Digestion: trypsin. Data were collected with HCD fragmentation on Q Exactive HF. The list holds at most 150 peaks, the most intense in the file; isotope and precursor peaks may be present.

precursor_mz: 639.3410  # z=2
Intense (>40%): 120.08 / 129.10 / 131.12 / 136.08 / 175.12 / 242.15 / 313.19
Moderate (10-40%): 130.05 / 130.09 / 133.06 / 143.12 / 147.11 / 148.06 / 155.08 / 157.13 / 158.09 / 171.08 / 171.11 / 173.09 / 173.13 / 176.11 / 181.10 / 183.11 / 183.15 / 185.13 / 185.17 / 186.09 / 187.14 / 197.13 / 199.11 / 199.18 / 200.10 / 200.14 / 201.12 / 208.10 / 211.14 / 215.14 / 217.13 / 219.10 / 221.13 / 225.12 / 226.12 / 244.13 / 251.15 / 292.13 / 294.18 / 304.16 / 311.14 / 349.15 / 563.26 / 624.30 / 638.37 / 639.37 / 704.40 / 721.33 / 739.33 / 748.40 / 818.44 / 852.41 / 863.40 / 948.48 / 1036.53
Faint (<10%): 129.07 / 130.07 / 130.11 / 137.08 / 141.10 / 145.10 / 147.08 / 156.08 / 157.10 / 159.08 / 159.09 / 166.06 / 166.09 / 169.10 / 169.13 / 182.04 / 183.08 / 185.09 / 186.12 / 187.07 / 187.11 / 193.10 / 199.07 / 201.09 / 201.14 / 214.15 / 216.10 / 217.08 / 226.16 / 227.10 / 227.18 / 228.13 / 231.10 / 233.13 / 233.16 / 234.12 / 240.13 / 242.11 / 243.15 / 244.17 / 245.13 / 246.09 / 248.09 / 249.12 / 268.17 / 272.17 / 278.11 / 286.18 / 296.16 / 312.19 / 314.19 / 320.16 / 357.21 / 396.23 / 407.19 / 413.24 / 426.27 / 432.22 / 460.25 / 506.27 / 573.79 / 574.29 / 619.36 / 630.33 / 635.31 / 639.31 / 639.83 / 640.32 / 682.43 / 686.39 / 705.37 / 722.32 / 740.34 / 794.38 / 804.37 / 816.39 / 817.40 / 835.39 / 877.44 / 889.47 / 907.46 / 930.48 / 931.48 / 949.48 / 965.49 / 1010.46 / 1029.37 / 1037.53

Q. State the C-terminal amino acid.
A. E, that is, glutamate.

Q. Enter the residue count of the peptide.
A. Number of residues: 11.

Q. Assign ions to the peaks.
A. 130.05 = y1-18; 136.08 = imm(Y); 137.08 = imm(Y)+i; 148.06 = y1; 201.09 = y2-18; 214.15 = a2; 219.10 = y2; 225.12 = b2-17; 242.15 = b2; 243.15 = b2+i; 296.16 = b3-17; 313.19 = b3; 314.19 = b3+i; 349.15 = int. YNA; 357.21 = int. LDK; 407.19 = int. DKY; 413.24 = int. ALLD; 426.27 = b4; 573.79 = y10-18^2; 574.29 = y10-18^2+i; 624.30 = y5; 739.33 = y6; 740.34 = y6+i; 835.39 = y7-17; 852.41 = y7; 965.49 = y8; 1036.53 = y9; 1037.53 = y9+i

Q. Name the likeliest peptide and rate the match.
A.
#1 IQALLDKYNAE: 0.99

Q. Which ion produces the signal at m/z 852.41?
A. Peak at m/z 852.41, assigned y7: the last 7 residues (LDKYNAE), charge 1+.

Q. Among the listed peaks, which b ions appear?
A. b2, b3 and b4.

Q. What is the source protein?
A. Catalase (Cat, P24270), residues 493 to 503.